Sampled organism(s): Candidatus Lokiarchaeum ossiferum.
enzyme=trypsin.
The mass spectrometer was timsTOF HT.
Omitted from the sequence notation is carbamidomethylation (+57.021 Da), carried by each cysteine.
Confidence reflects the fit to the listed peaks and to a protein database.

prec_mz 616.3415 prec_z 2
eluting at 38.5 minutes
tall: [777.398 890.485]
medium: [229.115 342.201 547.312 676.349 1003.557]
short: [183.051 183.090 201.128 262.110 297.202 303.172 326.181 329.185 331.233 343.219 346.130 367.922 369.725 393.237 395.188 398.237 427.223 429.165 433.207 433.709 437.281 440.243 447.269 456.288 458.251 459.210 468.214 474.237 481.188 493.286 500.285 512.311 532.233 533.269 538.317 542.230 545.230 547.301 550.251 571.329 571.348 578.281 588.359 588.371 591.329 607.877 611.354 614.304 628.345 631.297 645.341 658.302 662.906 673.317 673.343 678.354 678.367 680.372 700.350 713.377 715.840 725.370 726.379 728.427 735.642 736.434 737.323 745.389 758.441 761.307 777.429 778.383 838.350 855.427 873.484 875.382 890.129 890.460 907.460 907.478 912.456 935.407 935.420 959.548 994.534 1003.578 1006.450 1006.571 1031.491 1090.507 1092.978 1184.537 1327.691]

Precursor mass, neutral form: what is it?
By the relation M = (m/z − 1.00728) × 2, M is 1230.668 Da.

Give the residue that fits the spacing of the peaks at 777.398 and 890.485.
The gap equals 113.087 and corresponds to leucine or isoleucine (L/I), which has a residue mass of 113.084.

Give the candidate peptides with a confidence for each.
{"EVIITETDLAK": "99%"}

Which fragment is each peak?
y7 at 777.398 | y8 at 890.485 | y6 at 676.349 | y9 at 1003.557 | b3 at 342.201 | b2 at 229.115 | y5 at 547.312 | y9-H2O^2 at 493.286 | b4-H2O at 437.281 | int ETDL at 459.210 | y3 at 331.233 | b5-H2O at 538.317

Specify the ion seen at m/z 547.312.
The peak at m/z 547.312 is y5: the last 5 residues (TDLAK), charge 1+.

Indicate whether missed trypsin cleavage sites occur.
Missed cleavages: none.

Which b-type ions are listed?
b2 and b3.

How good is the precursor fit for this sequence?
The m/z should be 616.3426 in theory, so the error is -1.9 ppm.